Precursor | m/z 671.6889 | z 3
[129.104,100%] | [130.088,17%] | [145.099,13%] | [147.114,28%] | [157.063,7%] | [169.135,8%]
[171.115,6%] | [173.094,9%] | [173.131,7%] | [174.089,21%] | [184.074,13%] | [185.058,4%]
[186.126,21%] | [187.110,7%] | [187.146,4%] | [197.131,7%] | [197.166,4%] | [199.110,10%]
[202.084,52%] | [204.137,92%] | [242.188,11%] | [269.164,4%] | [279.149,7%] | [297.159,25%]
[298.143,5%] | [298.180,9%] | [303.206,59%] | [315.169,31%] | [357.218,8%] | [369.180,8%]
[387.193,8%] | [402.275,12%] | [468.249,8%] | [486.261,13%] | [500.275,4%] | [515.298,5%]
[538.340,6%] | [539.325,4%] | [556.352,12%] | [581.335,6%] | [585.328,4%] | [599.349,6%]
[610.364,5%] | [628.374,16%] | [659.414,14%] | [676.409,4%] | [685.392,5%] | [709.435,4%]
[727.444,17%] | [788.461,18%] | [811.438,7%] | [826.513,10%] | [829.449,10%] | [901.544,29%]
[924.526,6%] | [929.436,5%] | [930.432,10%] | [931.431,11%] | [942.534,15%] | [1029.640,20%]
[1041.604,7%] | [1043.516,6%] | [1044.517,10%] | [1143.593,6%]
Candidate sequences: no confident match

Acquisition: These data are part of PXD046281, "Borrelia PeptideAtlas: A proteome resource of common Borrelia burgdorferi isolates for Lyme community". This sample is of Borreliella burgdorferi origin. Sample conditions: strain: B31; time: stationary phase; method: Q Exactive.